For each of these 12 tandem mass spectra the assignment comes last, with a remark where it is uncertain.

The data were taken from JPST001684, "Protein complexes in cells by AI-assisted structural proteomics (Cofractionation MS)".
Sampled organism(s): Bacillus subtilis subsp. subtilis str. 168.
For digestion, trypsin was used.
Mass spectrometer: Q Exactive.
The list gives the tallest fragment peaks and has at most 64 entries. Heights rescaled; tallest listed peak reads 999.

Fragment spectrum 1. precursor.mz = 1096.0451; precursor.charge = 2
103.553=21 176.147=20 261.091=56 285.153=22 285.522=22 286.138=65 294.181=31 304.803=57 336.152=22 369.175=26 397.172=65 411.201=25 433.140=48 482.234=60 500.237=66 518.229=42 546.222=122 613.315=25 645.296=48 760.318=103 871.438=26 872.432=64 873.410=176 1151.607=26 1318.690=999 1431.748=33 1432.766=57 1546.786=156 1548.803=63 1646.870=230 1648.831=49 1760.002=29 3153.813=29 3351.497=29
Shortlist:
#1 [Gln->pyro-Glu]-QNGKAEYVLTSDEIKHYGR, tentative
#2 MENGIVDLPATLAEALEEFK via the M+1 peak, speculative
Different peptides fit this precursor.
Measured neutral mass: 2190.076 Da
Peak identities (best match):
- y11, 1318.69
- b4, 411.20
- b5 +A, 482.23
- b8 +EYV, 873.41
- b12²⁺, 645.30

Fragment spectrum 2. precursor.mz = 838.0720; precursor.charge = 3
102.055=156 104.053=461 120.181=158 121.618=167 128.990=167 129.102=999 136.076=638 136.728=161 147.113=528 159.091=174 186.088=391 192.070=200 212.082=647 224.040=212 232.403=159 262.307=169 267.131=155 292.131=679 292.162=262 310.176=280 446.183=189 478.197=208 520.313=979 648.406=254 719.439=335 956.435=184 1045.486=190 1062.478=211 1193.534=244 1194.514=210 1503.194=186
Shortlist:
#1 RLGPDTGYDSMNDEEIAKPLYK, good
Cleavages seen: 8 of 21; Protein match: Uronate isomerase (uxaC, O34808); Taxon: Bacillus subtilis; Measured neutral mass: 2511.194 Da; Stretches of unproven order: R1-S10, N12-I16
Peak identities:
- y1 +K, 147.11
- y2 +Y, 310.18
- y4 +PL, 520.31
- y5 +K, 648.41
- y6 +A, 719.44
- b10, 1062.48
- b11 +M, 1193.53
- b19²⁺, 1045.49
- y1-H2O, 129.10
- imm E, 102.06
- imm M, 104.05
- imm Y, 136.08

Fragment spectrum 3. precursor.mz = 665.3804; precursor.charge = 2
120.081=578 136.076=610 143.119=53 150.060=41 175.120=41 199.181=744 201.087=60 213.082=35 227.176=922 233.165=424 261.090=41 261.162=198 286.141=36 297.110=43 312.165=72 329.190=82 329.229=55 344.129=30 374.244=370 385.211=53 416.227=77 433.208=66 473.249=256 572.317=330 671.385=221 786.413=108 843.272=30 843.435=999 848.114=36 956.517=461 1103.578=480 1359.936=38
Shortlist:
#1 ILFIGDVVGSPGR, firm
Cleavages seen: 10 of 12; Protein match: 2',3'-cyclic-nucleotide 2'-phosphodiesterase (ymdB, O31775); Taxon: Bacillus subtilis; Measured neutral mass: 1328.746 Da; Stretches of unproven order: P11-G12
Peak identities:
- y1 +R, 175.12
- y3 +PG, 329.19
- y4 +S, 416.23
- y5 +G, 473.25
- y6 +V, 572.32
- y7 +V, 671.39
- y8 +D, 786.41
- y9 +G, 843.44
- y10 +I, 956.52
- y11 +F, 1103.58
- b2 +IL, 227.18
- b3 +F, 374.24
- y3-NH3, 312.17
- a2, 199.18
- internal-LF-CO, 233.17
- internal-LF, 261.16
- internal-IGD, 286.14
- internal-IGDV, 385.21
- internal-FIGD, 433.21
- imm F, 120.08

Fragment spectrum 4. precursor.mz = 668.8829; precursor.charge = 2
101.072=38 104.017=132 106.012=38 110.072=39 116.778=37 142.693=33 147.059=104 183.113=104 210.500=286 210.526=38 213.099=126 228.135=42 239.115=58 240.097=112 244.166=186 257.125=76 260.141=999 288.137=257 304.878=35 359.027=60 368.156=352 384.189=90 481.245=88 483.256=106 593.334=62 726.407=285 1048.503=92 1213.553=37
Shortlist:
#1 QQQLIPSAQVPK, good
Cleavages seen: 3 of 11; Protein match: DNA mismatch repair protein MutL (mutL, P49850); Taxon: Bacillus subtilis; Measured neutral mass: 1335.751 Da; Stretches of unproven order: Q3-I5, P6-V10, P11-K12
Peak identities:
- y2 +PK, 244.17
- y7, 726.41
- b2 +QQ, 257.13
- b2-H2O, 239.12
- b2-NH3, 240.10
- b3-NH3, 368.16
- b4-NH3, 481.25
- b5-H2O, 593.33
- a1, 101.07
- internal-PSAQ, 384.19
- internal-PSAQV, 483.26

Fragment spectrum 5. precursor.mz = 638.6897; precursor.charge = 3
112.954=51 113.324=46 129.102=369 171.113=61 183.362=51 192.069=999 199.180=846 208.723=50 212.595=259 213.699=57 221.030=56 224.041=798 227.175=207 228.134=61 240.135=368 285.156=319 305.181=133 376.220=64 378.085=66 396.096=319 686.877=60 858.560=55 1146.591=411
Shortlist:
#1 LLNGLEKPTSGTVEVAGTK, tentative
Measured neutral mass: 1913.047 Da
Peak identities:
- y3 +GTK, 305.18
- y4 +A, 376.22
- y12, 1146.59
- b2 +LL, 227.18
- y1-H2O, 129.10
- a2, 199.18
- internal-VAG, 228.13
- internal-LNG, 285.16

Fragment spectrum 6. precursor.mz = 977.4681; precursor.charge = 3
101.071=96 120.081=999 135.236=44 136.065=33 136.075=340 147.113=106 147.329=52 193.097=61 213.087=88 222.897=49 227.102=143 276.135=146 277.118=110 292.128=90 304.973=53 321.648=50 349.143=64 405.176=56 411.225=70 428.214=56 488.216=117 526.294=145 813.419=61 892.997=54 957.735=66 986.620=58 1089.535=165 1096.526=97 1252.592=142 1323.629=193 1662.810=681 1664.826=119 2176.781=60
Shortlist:
#1 AGFETLTEAGYQPELAYFEC[+71.0371]LHELK, good
Protein match: Ketol-acid reductoisomerase (NADP(+)) (ilvC, P37253); Taxon: Bacillus subtilis; Measured neutral mass: 2929.382 Da
Peak identities:
- y1 +K, 147.11
- y4 +HEL, 526.29
- y6 +C[+71.0371]L, 813.42
- y8 +FE, 1089.54
- y9 +Y, 1252.59
- y10 +A, 1323.63
- y13 +PEL, 1662.81
- b3 +AGF, 276.14
- b4 +E, 405.18
- b5-H2O, 488.22
- a2, 101.07
- internal-PE, 227.10
- internal-FE, 277.12
- internal-YQ, 292.13
- internal-PELA, 411.23
- imm F, 120.08
- imm Y, 136.08

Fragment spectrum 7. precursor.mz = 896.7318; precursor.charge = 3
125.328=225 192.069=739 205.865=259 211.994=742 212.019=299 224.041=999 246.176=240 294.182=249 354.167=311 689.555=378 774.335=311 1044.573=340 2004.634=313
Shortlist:
#1 SGEHYTVLTDIQGM[Oxidation]EDALGDMDFK, tentative
#2 SGEHYTVLTDIQGMEDALGDM[Oxidation]DFK, speculative
The doubt is over which residue is modified.
Measured neutral mass: 2687.174 Da
Peak identities (best match):
- y2 +FK, 294.18
- b7, 774.34

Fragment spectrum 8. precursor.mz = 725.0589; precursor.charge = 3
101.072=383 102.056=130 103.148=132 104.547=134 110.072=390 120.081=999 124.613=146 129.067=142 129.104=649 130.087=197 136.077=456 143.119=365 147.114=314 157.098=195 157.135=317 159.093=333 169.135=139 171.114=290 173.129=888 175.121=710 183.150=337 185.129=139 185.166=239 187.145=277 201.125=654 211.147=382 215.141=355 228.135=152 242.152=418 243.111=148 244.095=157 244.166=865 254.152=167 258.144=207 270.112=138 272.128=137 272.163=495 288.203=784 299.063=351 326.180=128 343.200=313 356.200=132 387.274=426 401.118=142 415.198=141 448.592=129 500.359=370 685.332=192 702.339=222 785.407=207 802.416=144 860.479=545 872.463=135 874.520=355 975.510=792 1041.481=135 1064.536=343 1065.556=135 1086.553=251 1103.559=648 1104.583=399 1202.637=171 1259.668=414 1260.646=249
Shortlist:
#1 LQNAFGAVLGVQDC[+71.0371]WLVLR, good
Protein match: Cystathionine beta-lyase MetC (metC, O31632); Taxon: Bacillus subtilis; Measured neutral mass: 2172.155 Da
Peak identities:
- y1 +R, 175.12
- y2 +L, 288.20
- y3 +V, 387.27
- y4 +L, 500.36
- y6 +C[+71.0371]W, 860.48
- y7 +D, 975.51
- y8 +Q, 1103.56
- y9 +V, 1202.64
- y10 +G, 1259.67
- b2 +LQ, 242.15
- y8-NH3, 1086.55
- b7-NH3, 685.33
- internal-GAV, 228.14
- imm Q, 101.07
- imm F, 120.08
- imm W, 159.09

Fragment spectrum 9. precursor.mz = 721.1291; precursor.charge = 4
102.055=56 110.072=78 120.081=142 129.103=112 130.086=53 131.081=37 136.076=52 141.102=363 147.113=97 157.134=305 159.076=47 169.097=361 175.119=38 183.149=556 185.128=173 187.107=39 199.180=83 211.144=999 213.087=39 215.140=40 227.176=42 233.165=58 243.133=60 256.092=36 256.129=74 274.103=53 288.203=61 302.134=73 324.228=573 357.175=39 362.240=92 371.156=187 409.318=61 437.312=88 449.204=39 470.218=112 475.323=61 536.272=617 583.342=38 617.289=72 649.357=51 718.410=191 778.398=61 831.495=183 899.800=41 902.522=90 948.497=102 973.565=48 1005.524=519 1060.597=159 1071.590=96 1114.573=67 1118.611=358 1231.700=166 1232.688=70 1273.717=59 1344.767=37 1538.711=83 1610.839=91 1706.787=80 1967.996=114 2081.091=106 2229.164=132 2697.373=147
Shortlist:
#1 LAPASDVFIEDLHEAGGVSAALNELSKK, firm
Cleavages seen: 15 of 27; Protein match: Dihydroxy-acid dehydratase (ilvD, P51785); Taxon: Bacillus subtilis; Measured neutral mass: 2880.487 Da; Stretches of unproven order: L1-A2, P3-V7, E10-L12, H13-E14, G16-V18, N23-E24, S26-K27
Peak identities:
- y1 +K, 147.11
- y3 +SK, 362.24
- y4 +L, 475.32
- y6 +NE, 718.41
- y7 +L, 831.50
- y8 +A, 902.52
- y9 +A, 973.57
- y10 +S, 1060.60
- y13 +GGV, 1273.72
- y14 +A, 1344.77
- y16 +HE, 1610.84
- y19 +EDL, 1968.00
- y20 +I, 2081.09
- y21²⁺ +F, 1114.57
- y26, 2697.37
- y26³⁺, 899.80
- b2 +LA, 185.13
- y1-H2O, 129.10
- y1-NH3, 130.09
- a2, 157.13
- internal-ASD-H2O, 256.09
- internal-PAS, 256.13
- internal-ASD, 274.10
- internal-SDV, 302.13
- internal-LNE, 357.18
- internal-PASD, 371.16
- internal-SDVF, 449.20
- internal-PASDVF, 617.29
- imm E, 102.06
- imm H, 110.07
- imm F, 120.08

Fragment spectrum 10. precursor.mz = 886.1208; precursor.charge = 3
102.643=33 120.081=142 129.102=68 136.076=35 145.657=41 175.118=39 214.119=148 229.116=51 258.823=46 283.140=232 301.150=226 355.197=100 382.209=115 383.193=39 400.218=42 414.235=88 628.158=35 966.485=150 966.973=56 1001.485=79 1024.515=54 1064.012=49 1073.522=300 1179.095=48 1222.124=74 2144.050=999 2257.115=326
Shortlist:
#1 VNSVLPDAVLQGSAIWGSSWREER, good
Cleavages seen: 6 of 23; Protein match: Uncharacterized oxidoreductase YuxG (yuxG, P40747); Taxon: Bacillus subtilis; Measured neutral mass: 2655.341 Da; Stretches of unproven order: V1-N2, P6-D7, A8-E23
Peak identities:
- y1 +R, 175.12
- y17²⁺, 966.49
- y19 +PD, 2144.05
- y20 +L, 2257.12
- y22²⁺ +SV, 1222.12
- b2 +VN, 214.12
- b3 +S, 301.15
- b4 +V, 400.22
- y19-NH3²⁺, 1064.01
- b3-H2O, 283.14
- b4-H2O, 382.21
- b4-NH3, 383.19
- internal-NSVL, 414.24

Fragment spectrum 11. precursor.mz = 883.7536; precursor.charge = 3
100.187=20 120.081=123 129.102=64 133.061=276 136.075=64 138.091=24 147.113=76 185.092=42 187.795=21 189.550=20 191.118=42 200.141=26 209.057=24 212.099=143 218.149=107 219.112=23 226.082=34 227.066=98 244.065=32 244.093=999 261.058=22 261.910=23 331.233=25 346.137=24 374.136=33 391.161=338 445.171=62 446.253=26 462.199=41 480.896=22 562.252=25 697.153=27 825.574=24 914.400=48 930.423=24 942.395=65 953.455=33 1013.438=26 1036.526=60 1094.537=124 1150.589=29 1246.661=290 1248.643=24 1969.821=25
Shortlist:
#1 DQFAPSVYDENHPIGEIYQDIAK, good
Cleavages seen: 8 of 22; Protein match: Iron-sulfur cluster carrier protein (salA, P50863); Taxon: Bacillus subtilis; Measured neutral mass: 2648.239 Da; Stretches of unproven order: D1-Q2, P5-H12, P13-I14, G15-D20
Peak identities:
- y1 +K, 147.11
- y2 +A, 218.15
- y3 +I, 331.23
- y9, 1036.53
- y11 +PI, 1246.66
- y19²⁺, 1094.54
- b2 +DQ, 244.09
- b3 +F, 391.16
- b4 +A, 462.20
- y1-H2O, 129.10
- y2-H2O, 200.14
- b2-H2O, 226.08
- b2-NH3, 227.07
- b3-NH3, 374.14
- b4-NH3, 445.17
- internal-PS, 185.09
- internal-FA-CO, 191.12
- internal-FA, 219.11
- internal-PSVYD, 562.25
- imm F, 120.08
- imm Y, 136.08

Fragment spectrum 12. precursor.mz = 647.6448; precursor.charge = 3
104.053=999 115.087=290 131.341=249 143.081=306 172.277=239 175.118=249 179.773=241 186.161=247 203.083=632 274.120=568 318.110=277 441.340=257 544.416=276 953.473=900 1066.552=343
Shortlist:
#1 AAMALNC[+71.0371]EIATDTKFDR, good
Protein match: Aspartyl/glutamyl-tRNA(Asn/Gln) amidotransferase subunit B (gatB, O30509); Taxon: Bacillus subtilis; Measured neutral mass: 1939.913 Da
Peak identities:
- y1 +R, 175.12
- y8, 953.47
- y9 +I, 1066.55
- b2 +AA, 143.08
- b3 +M, 274.12
- a2, 115.09
- internal-AM, 203.08
- imm M, 104.05